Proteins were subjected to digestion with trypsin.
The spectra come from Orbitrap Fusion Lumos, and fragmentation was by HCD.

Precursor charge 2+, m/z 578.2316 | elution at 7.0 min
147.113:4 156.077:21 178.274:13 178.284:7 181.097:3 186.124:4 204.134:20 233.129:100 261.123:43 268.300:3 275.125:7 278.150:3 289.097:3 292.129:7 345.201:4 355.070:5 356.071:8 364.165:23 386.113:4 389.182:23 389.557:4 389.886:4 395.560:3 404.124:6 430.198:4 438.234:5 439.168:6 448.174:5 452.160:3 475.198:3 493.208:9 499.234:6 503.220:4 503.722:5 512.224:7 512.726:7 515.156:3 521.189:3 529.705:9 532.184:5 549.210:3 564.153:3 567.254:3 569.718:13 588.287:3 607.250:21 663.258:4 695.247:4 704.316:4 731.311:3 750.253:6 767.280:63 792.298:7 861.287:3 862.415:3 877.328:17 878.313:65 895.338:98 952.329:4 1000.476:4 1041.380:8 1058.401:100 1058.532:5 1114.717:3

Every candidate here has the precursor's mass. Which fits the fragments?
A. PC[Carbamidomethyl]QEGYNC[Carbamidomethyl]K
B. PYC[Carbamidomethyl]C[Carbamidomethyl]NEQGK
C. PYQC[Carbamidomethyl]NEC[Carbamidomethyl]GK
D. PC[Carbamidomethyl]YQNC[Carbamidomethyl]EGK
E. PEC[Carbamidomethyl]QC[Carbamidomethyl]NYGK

Select C (PYQC[Carbamidomethyl]NEC[Carbamidomethyl]GK). Ion matches (b and y): 3 for A, 8 for B, 16 for C, 9 for D and 5 for E.

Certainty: near certain
Identified fragments: y1 at 147.113, y2-H2O at 186.124, y2 at 204.134, a2 at 233.129, b2 at 261.123, QC[Carbamidomethyl] internal at 289.097, YQ internal at 292.129, y3 at 364.165, C[Carbamidomethyl]NE-H2O internal at 386.113, b3 at 389.182, C[Carbamidomethyl]NE internal at 404.124, y7-H2O^2 at 439.168, y7^2 at 448.174, YQC[Carbamidomethyl] internal at 452.160, y4-H2O at 475.198, y4 at 493.208, y8-NH3^2 at 521.189, y8^2 at 529.705, b4-NH3 at 532.184, b4 at 549.210, C[Carbamidomethyl]NEC[Carbamidomethyl] internal at 564.153, parent-NH3^2 at 569.718, y5 at 607.250, b5 at 663.258, y6-NH3 at 750.253, y6 at 767.280, b6 at 792.298, y7-H2O at 877.328, y7-NH3 at 878.313, y7 at 895.338, b7 at 952.329, y8-NH3 at 1041.380, y8 at 1058.401